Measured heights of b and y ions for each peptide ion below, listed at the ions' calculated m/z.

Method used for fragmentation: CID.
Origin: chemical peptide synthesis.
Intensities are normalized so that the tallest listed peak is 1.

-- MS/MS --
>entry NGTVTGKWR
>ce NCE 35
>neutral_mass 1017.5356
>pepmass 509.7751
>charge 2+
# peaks
172.072 <0.07> = b2
175.119 <0.09> = y1
273.119 <0.16> = b3
324.185 <0.05> = y5^2
361.198 <0.25> = y2
372.188 <0.04> = b4
373.719 <0.11> = y6^2
424.243 <0.45> = y7^2
452.754 <0.51> = y8^2
473.235 <0.15> = b5
489.293 <0.13> = y3
530.257 <0.02> = b6
546.315 <0.37> = y4
647.362 <1.00> = y5
658.352 <0.04> = b7
746.431 <0.73> = y6
844.431 <0.10> = b8
847.478 <0.10> = y7
904.500 <0.03> = y8

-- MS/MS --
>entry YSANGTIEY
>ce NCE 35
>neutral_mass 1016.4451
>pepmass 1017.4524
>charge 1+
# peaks
311.124 <0.01> = y2
322.140 <0.01> = b3
424.208 <0.06> = y3
436.183 <0.13> = b4
493.204 <0.12> = b5
525.255 <0.06> = y4
582.277 <0.08> = y5
594.252 <0.21> = b6
696.320 <0.39> = y6
707.336 <0.76> = b7
767.357 <0.43> = y7
836.378 <1.00> = b8
854.389 <0.06> = y8

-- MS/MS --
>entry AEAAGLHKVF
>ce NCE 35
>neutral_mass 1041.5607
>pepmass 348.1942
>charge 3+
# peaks
166.086 <0.02> = y1
197.128 <0.01> = y3^2
201.087 <0.15> = b2
265.155 <0.01> = y2
265.658 <0.01> = y4^2
272.124 <0.01> = b3
322.200 <0.01> = y5^2
325.666 <0.01> = b7^2
343.161 <0.01> = b4
350.711 <0.01> = y6^2
386.229 <0.03> = y7^2
389.714 <0.01> = b8^2
393.250 <0.01> = y3
400.183 <0.01> = b5
421.748 <1.00> = y8^2
439.248 <0.01> = b9^2
486.269 <0.07> = y9^2
513.267 <0.01> = b6
530.309 <0.01> = y4
643.393 <0.01> = y5
700.414 <0.01> = y6
771.451 <0.01> = y7
778.421 <0.01> = b8

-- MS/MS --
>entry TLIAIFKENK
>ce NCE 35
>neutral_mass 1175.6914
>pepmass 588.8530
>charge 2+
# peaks
215.139 <0.34> = b2
261.156 <0.20> = y2
328.223 <0.21> = b3
333.184 <0.01> = y5^2
389.727 <0.03> = y6^2
390.198 <0.11> = y3
399.260 <0.27> = b4
425.245 <0.11> = y7^2
458.779 <0.01> = b8^2
481.787 <1.00> = y8^2
512.344 <0.11> = b5
518.293 <0.14> = y4
538.329 <0.08> = y9^2
659.413 <0.05> = b6
665.362 <0.64> = y5
778.446 <0.47> = y6
787.508 <0.03> = b7
849.483 <0.88> = y7
916.550 <0.31> = b8
962.567 <0.48> = y8
1030.593 <0.06> = b9
1075.651 <0.01> = y9

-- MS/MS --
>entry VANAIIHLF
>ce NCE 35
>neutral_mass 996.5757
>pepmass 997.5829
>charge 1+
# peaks
285.156 <0.01> = b3
356.193 <0.02> = b4
416.229 <0.16> = y3
469.277 <0.04> = b5
529.313 <0.11> = y4
582.361 <0.03> = b6
642.397 <0.02> = y5
713.434 <0.01> = y6
719.420 <0.42> = b7
827.477 <0.02> = y7
832.504 <1.00> = b8
898.515 <0.01> = y8

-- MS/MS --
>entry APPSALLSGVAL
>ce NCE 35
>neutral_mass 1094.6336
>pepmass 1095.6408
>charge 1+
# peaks
353.182 <0.02> = b4
424.219 <0.01> = b5
446.261 <0.01> = y5
537.303 <0.06> = b6
559.345 <0.01> = y6
650.387 <0.18> = b7
672.429 <0.01> = y7
737.419 <0.09> = b8
743.466 <0.01> = y8
794.441 <0.11> = b9
830.498 <0.01> = y9
893.509 <1.00> = b10
927.551 <0.04> = y10
964.546 <0.69> = b11
1024.604 <0.03> = y11

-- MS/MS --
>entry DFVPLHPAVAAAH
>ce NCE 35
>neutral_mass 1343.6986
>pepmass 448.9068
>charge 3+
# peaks
156.077 <0.01> = y1
185.098 <0.01> = y4^2
227.114 <0.01> = y2
263.103 <0.25> = b2
270.150 <0.01> = y6^2
298.151 <0.01> = y3
355.187 <0.01> = b6^2
362.171 <0.25> = b3
369.188 <0.01> = y4
387.206 <0.02> = y8^2
443.748 <0.01> = y9^2
459.224 <0.01> = b4
468.257 <0.01> = y5
492.275 <1.00> = y10^2
524.285 <0.01> = b10^2
539.294 <0.01> = y6
541.809 <0.46> = y11^2
559.803 <0.01> = b11^2
572.308 <0.01> = b5
595.322 <0.01> = b12^2
615.343 <0.02> = y12^2
636.346 <0.01> = y7
709.367 <0.01> = b6
773.405 <0.01> = y8
806.420 <0.01> = b7
1047.562 <0.01> = b10

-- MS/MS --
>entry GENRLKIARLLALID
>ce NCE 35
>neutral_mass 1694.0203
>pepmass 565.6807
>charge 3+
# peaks
187.071 <0.01> = b2
229.111 <0.01> = b4^2
247.129 <0.03> = y2
285.653 <0.01> = b5^2
301.114 <0.01> = b3
349.701 <0.01> = b6^2
360.213 <0.01> = y3
406.243 <0.01> = b7^2
407.263 <0.01> = y7^2
431.250 <0.01> = y4
441.761 <0.01> = b8^2
442.782 <0.01> = y8^2
457.215 <0.01> = b4
499.324 <0.01> = y9^2
519.812 <0.01> = b9^2
544.334 <0.01> = y5
570.299 <0.01> = b5
576.354 <0.01> = b10^2
632.896 <0.05> = b11^2
657.418 <0.01> = y6
668.415 <0.06> = b12^2
697.964 <0.01> = y12^2
698.394 <0.01> = b6
724.957 <1.00> = b13^2
754.985 <0.01> = y13^2
781.499 <0.32> = b14^2
811.478 <0.01> = b7
813.519 <0.01> = y7
819.507 <0.01> = y14^2
882.516 <0.01> = b8
884.556 <0.01> = y8
997.640 <0.01> = y9
1125.735 <0.01> = y10

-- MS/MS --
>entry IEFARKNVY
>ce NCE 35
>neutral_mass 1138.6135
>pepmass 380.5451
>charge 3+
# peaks
182.081 <0.03> = y1
243.134 <0.12> = b2
281.150 <0.01> = y2
309.174 <0.01> = b5^2
340.198 <0.01> = y5^2
373.221 <0.01> = b6^2
390.202 <0.01> = b3
395.193 <0.01> = y3
430.243 <0.01> = b7^2
449.251 <1.00> = y7^2
461.239 <0.01> = b4
479.777 <0.04> = b8^2
513.772 <0.94> = y8^2
523.287 <0.01> = y4
617.341 <0.01> = b5
679.389 <0.01> = y5
745.436 <0.01> = b6
750.426 <0.01> = y6
897.494 <0.01> = y7

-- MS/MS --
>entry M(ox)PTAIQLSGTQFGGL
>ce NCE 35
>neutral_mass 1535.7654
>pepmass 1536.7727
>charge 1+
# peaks
521.272 <0.04> = y5
530.264 <0.07> = b5
622.320 <0.02> = y6
658.323 <0.17> = b6
679.341 <0.06> = y7
766.373 <0.20> = y8
771.407 <0.40> = b7
858.439 <0.26> = b8
879.457 <0.35> = y9
915.460 <0.11> = b9
1007.516 <0.65> = y10
1016.508 <0.28> = b10
1120.600 <0.23> = y11
1144.567 <0.62> = b11
1191.637 <0.20> = y12
1291.635 <1.00> = b12
1292.684 <0.30> = y13
1348.657 <0.43> = b13
1389.737 <0.08> = y14
1405.678 <0.50> = b14

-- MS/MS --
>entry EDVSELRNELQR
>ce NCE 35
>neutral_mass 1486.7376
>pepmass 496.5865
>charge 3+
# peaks
152.092 <0.01> = y2^2
175.119 <0.01> = y1
208.634 <0.01> = y3^2
245.077 <0.01> = b2
273.156 <0.01> = y4^2
303.178 <0.12> = y2
330.177 <0.03> = y5^2
344.145 <0.01> = b3
408.228 <0.35> = y6^2
415.206 <0.15> = b7^2
416.262 <0.24> = y3
431.177 <0.01> = b4
464.770 <1.00> = y7^2
472.228 <0.01> = b8^2
529.291 <0.26> = y8^2
536.749 <0.01> = b9^2
545.304 <0.03> = y4
560.220 <0.01> = b5
572.807 <0.70> = y9^2
593.291 <0.01> = b10^2
622.341 <0.13> = y10^2
657.320 <0.01> = b11^2
659.347 <0.12> = y5
673.304 <0.01> = b6
679.855 <0.01> = y11^2
815.448 <0.01> = y6
829.405 <0.01> = b7
943.448 <0.01> = b8
1057.575 <0.01> = y8
1072.491 <0.01> = b9
1144.607 <0.01> = y9

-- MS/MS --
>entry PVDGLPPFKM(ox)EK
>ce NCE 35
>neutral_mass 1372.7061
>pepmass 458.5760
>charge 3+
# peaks
147.113 <0.01> = y1
197.128 <0.08> = b2
212.099 <0.01> = y3^2
276.147 <0.01> = y4^2
276.155 <0.01> = y2
312.155 <0.05> = b3
349.681 <0.01> = y5^2
369.177 <0.02> = b4
398.207 <0.02> = y6^2
423.191 <0.01> = y3
446.733 <0.21> = y7^2
476.269 <0.01> = b9^2
482.261 <0.08> = b5
503.276 <0.01> = y8^2
531.786 <0.13> = y9^2
549.786 <0.01> = b10^2
551.286 <0.02> = y4
579.314 <0.03> = b6
589.300 <1.00> = y10^2
614.308 <0.02> = b11^2
638.834 <0.23> = y11^2
676.366 <0.01> = b7
698.354 <0.02> = y5
795.407 <0.07> = y6
823.435 <0.01> = b8
892.460 <0.06> = y7
951.530 <0.01> = b9
1005.544 <0.01> = y8
1062.565 <0.01> = y9

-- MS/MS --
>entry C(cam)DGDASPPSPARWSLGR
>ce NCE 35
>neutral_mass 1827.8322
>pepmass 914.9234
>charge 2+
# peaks
276.065 <0.01> = b2
333.086 <0.01> = b3
345.224 <0.01> = y3
432.257 <0.01> = y4
448.113 <0.01> = b4
471.767 <0.01> = y8^2
515.283 <0.01> = y9^2
519.150 <0.01> = b5
563.809 <0.01> = y10^2
606.182 <0.01> = b6
606.259 <0.01> = b12^2
612.336 <0.16> = y11^2
618.336 <0.03> = y5
655.852 <0.04> = y12^2
691.370 <1.00> = y13^2
699.299 <0.01> = b13^2
703.235 <0.01> = b7
748.884 <0.01> = y14^2
774.437 <0.01> = y6
777.395 <0.81> = y15^2
799.357 <0.01> = b15^2
800.288 <0.02> = b8
827.868 <0.01> = b16^2
845.474 <0.01> = y7
887.320 <0.03> = b9
942.527 <0.01> = y8
1029.559 <0.01> = y9
1055.410 <0.01> = b11
1126.612 <0.01> = y10
1211.511 <0.01> = b12
1223.664 <0.01> = y11
1310.696 <0.01> = y12
1381.734 <0.01> = y13
1397.590 <0.01> = b13
1484.622 <0.01> = b14
1496.760 <0.01> = y14
1654.728 <0.03> = b16

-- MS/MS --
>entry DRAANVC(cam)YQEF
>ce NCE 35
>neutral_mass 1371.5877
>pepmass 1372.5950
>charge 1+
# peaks
414.210 <0.01> = b4
423.187 <0.01> = y3
528.253 <0.01> = b5
586.251 <0.01> = y4
627.321 <0.01> = b6
746.281 <0.01> = y5
787.352 <0.01> = b7
845.350 <0.01> = y6
950.415 <0.01> = b8
959.393 <0.01> = y7
1030.430 <0.01> = y8
1078.474 <0.02> = b9
1101.467 <0.01> = y9
1207.516 <0.14> = b10
1257.568 <1.00> = y10